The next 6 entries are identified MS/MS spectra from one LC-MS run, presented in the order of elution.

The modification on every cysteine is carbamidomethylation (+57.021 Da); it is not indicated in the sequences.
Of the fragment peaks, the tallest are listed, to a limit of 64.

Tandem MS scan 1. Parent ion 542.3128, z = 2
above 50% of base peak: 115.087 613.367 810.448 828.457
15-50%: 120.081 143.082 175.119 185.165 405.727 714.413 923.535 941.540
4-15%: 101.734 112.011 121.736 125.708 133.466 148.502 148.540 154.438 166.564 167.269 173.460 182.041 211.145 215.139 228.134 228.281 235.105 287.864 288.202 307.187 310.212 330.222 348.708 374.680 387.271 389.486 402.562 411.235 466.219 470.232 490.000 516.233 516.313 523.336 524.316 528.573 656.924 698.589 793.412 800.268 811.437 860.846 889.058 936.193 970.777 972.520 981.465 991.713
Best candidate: [+43.0058]-VINTPEVLR, confident
From protein: EH domain-containing protein 4 (EHD4, Q9H223)
Residues the ladder does not order: none
Ions assigned: 175.119 y1+, 288.202 y2+, 387.271 y3+, 516.313 y4+, 613.367 y5+, 307.187 y5++, 714.413 y6+, 828.457 y7+, 941.540 y8+, 143.082 b1+, 348.708 y6-H2O++, 810.448 y7-H2O+, 811.437 y7-NH3+, 405.727 y7-H2O++, 923.535 y8-H2O+, 115.087 a1+, 228.134 internal-IN

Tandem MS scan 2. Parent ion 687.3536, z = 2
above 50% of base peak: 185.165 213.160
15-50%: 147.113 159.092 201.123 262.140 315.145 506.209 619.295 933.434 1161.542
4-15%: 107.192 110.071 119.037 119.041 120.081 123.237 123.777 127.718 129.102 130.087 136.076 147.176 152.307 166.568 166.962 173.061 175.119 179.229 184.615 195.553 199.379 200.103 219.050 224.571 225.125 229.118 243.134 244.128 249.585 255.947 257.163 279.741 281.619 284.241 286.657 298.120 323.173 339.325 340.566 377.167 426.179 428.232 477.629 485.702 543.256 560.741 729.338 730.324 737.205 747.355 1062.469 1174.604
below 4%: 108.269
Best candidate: LVVEWQLQ[+0.9840]DDK, confident
From protein: NPC intracellular cholesterol transporter 2 (NPC2, P61916)
Residues the ladder does not order: L1-V2
Ions assigned: 147.113 y1+, 262.140 y2+, 377.167 y3+, 506.209 y4+, 619.295 y5+, 747.355 y6+, 933.434 y7+, 1062.469 y8+, 1161.542 y9+, 213.160 b2+, 129.102 y1-H2O+, 130.087 y1-NH3+, 244.128 y2-H2O+, 729.338 y6-H2O+, 730.324 y6-NH3+, 185.165 a2+, 201.123 internal-VE-CO, 229.118 internal-VE, 243.134 internal-LQ[+0.9840], 315.145 internal-WQ, 428.232 internal-WQL, 543.256 internal-VEWQ, 159.092 W immonium

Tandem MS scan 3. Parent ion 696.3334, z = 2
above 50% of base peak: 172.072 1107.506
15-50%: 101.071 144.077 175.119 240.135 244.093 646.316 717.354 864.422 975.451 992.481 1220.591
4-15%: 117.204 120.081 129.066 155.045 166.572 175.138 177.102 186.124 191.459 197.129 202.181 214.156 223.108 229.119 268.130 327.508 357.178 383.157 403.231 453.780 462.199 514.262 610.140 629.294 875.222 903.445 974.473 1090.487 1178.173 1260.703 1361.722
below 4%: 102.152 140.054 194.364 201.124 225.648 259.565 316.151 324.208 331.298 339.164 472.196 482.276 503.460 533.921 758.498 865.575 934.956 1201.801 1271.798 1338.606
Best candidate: [+43.0058]-QIDQFANEVER, confident
From protein: Dehydrogenase/reductase SDR family member 6 (BDH2, Q9BUT1)
Residues the ladder does not order: N7-E8, V9-E10
Ions assigned: 175.119 y1+, 403.231 y3+, 646.316 y5+, 717.354 y6+, 864.422 y7+, 992.481 y8+, 1107.506 y9+, 1220.591 y10+, 172.072 b1+, 514.262 y4-H2O+, 629.294 y5-NH3+, 974.473 y8-H2O+, 975.451 y8-NH3+, 1090.487 y9-NH3+, 268.130 b2-NH3+, 383.157 b3-NH3+, 144.077 a1+, 201.124 internal-ID-CO, 229.119 internal-ID, 244.093 internal-DQ, 357.178 internal-IDQ, 462.199 internal-DQFA, 101.071 Q immonium, 120.081 F immonium

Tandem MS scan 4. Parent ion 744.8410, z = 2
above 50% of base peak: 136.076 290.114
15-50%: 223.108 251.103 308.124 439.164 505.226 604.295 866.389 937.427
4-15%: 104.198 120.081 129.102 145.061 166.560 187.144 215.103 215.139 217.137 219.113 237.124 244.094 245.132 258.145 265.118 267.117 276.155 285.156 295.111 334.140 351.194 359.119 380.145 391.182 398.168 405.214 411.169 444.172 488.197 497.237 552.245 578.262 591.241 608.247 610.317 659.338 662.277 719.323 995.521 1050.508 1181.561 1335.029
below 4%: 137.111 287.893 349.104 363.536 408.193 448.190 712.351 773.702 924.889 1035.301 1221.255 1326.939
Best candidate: [+43.0058]-TYMLAFDVNDEK, confident
From protein: Alpha-1-acid glycoprotein 1 (ORM1, P02763)
Residues the ladder does not order: E11-K12
Ions assigned: 276.155 y2+, 391.182 y3+, 505.226 y4+, 604.295 y5+, 719.323 y6+, 866.389 y7+, 937.427 y8+, 1050.508 y9+, 1181.561 y10+, 145.061 b1+, 308.124 b2+, 439.164 b3+, 552.245 b4+, 129.102 y1-H2O+, 258.145 y2-H2O+, 488.197 y4-NH3+, 290.114 b2-H2O+, 411.169 a3+, 215.103 internal-DV, 217.137 internal-ML-CO, 219.113 internal-AF, 245.132 internal-ML, 267.117 internal-YM-CO, 295.111 internal-YM, 334.140 internal-AFD, 359.119 internal-NDE, 408.193 internal-YML, 444.172 internal-DVND, 120.081 F immonium, 136.076 Y immonium

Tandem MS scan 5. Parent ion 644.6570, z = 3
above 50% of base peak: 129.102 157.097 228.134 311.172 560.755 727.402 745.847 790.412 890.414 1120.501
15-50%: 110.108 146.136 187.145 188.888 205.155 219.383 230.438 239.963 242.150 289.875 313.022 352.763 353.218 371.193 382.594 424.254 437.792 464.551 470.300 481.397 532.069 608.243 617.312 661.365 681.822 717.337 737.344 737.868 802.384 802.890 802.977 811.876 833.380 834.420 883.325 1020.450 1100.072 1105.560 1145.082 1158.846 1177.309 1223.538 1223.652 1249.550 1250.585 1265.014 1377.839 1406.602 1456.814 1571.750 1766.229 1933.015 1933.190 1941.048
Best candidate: [+43.0058]-LATLGALETEGTDGHTFR, confident
From protein: Nucleoside diphosphate phosphatase ENTPD5 (ENTPD5, O75356)
Residues the ladder does not order: T9-E10, T12-D13, G14-R18
Ions assigned: 617.312 y5+, 833.380 y7+, 890.414 y8+, 1120.501 y10+, 560.755 y10++, 1249.550 y11+, 681.822 y12++, 717.337 y13++, 745.847 y14++, 802.384 y15++, 157.097 b1+, 228.134 b2+, 737.344 y14-NH3++, 311.172 b3-H2O+, 424.254 b4-H2O+, 129.102 a1+, 242.150 internal-LGA, 371.193 internal-GALE, 802.890 y15++ iso1

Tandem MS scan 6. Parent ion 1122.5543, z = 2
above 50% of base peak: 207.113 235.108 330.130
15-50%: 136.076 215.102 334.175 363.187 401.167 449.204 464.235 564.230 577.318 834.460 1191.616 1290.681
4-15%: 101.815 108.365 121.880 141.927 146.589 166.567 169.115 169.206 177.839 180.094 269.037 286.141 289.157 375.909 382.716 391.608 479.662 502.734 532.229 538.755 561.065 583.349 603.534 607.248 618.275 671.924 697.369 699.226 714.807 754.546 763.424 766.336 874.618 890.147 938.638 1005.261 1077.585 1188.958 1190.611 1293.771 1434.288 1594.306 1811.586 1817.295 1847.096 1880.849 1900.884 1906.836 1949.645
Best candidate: YAVDDVQYVDEIASVLTSQ[+0.9840]K, confident
From protein: Xaa-Pro dipeptidase (PEPD, P12955)
Residues the ladder does not order: Y1-A2, V6-Y8, D10-I12, S14-V15, S18-K20
Ions assigned: 363.187 y3+, 464.235 y4+, 577.318 y5+, 763.424 y7+, 834.460 y8+, 1191.616 y11+, 1290.681 y12+, 235.108 b2+, 334.175 b3+, 449.204 b4+, 564.230 b5+, 207.113 a2+, 215.102 internal-VD, 286.141 internal-AVD, 330.130 internal-VDD, 401.167 internal-AVDD, 136.076 Y immonium

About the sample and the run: The biological source of the sample is Homo sapiens. Experimental condition: clinical group: histologically normal; time: adult; material: kidney; extract: basic reversed-phase peptide fractionation; method: basic reversed-phase fractionation, LTQ Orbitrap Velos; fraction: 12. The enzyme used for digestion was trypsin. The method of fragmentation was HCD.